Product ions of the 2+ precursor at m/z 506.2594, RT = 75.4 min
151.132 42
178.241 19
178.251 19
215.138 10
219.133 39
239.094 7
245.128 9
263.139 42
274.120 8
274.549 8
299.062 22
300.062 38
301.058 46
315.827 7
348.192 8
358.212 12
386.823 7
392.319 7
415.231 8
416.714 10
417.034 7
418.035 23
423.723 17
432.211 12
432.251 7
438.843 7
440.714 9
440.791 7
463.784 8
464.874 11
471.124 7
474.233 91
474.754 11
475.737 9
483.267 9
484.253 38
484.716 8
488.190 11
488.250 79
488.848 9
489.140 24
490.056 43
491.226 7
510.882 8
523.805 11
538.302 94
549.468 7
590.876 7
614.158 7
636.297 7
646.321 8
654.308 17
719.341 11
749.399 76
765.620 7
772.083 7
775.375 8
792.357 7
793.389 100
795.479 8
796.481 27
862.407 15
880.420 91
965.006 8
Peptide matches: {"FPIGSSGFSL": 0.98}
Mods: none
Molecular formula: C48H70N10O14
Mass error: -3.0 ppm
Explained intensity: 27%
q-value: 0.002
Protein: Nuclear pore complex protein Nup153 (NUP153, P49790)
Annotation:
151.132 42 none
178.241 19 none
178.251 19 none
215.138 10 none
219.133 39 y2
239.094 7 none
245.128 9 b2
263.139 42 none
274.120 8 none
274.549 8 none
299.062 22 none
300.062 38 none
301.058 46 none
315.827 7 none
348.192 8 y3-H2O
358.212 12 b3
386.823 7 none
392.319 7 none
415.231 8 b4
416.714 10 none
417.034 7 none
418.035 23 none
423.723 17 none
432.211 12 none
432.251 7 none
438.843 7 none
440.714 9 none
440.791 7 none
463.784 8 none
464.874 11 none
471.124 7 none
474.233 91 none
474.754 11 none
475.737 9 none
483.267 9 none
484.253 38 b5-H2O
484.716 8 none
488.190 11 none
488.250 79 none
488.848 9 none
489.140 24 none
490.056 43 none
491.226 7 none
510.882 8 none
523.805 11 none
538.302 94 none
549.468 7 none
590.876 7 none
614.158 7 none
636.297 7 y7-H2O
646.321 8 b7
654.308 17 y7
719.341 11 none
749.399 76 none
765.620 7 none
772.083 7 none
775.375 8 b8-H2O
792.357 7 none
793.389 100 b8
795.479 8 none
796.481 27 none
862.407 15 b9-H2O
880.420 91 b9
965.006 8 none

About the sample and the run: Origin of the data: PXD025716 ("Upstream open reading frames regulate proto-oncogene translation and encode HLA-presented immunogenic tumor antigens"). Sample: Homo sapiens. Experimental condition: material: CD34-enriched hematopoietic progenitor cells from mobilized blood; clinical group: benign (no hematological malignancy); extract: HLA class I peptides (W6/32 immunoaffinity); method: nano-LC-MS/MS, Orbitrap Fusion Lumos, CID, positive. Proteolytic digestion was not part of the sample preparation. Fragment ions were generated by CID.